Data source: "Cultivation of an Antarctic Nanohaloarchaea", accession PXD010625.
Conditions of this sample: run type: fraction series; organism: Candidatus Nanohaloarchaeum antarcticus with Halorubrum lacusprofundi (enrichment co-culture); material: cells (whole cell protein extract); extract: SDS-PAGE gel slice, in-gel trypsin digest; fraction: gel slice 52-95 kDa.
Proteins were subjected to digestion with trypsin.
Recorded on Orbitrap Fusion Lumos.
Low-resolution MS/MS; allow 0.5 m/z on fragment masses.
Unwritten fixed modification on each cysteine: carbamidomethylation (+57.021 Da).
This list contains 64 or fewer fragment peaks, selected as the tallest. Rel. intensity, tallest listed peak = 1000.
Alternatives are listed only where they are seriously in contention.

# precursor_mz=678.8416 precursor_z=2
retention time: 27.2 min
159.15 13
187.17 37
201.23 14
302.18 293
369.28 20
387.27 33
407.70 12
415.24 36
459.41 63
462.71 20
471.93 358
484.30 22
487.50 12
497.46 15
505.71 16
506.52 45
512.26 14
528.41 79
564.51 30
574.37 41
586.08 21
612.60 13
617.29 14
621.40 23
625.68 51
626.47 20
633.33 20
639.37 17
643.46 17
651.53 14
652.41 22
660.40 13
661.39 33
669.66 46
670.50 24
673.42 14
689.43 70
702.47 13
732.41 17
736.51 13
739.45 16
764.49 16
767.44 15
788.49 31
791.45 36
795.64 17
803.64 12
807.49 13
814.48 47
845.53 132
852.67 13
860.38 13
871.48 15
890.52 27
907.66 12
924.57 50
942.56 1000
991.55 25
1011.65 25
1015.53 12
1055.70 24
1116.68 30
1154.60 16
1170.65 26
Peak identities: 459.41 = y4 | 574.37 = y5 +D | 689.43 = y6 +D | 788.49 = y7 +V | 845.53 = y8 +G | 942.56 = y9 +P | 471.93 = y9^2+ | 1055.70 = y10 +L | 528.41 = y10^2+ | 1170.65 = y11 +D | 586.08 = y11^2+ | 621.40 = y12^2+ +A | 302.18 = b3 +DAD | 415.24 = b4 +L | 924.57 = y9-H2O | 387.27 = a4 | 484.30 = a5
Proposed peptides:
* DADLPGVDDVRGK, 0.99
Modifications: none | Formula: C56H93N17O22 | Precursor mass error: +0.4 ppm | Share of listed intensity explained: 70% | Bond coverage: 9 of 12 | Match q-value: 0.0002 | Precursor neutral mass: 1355.669 Da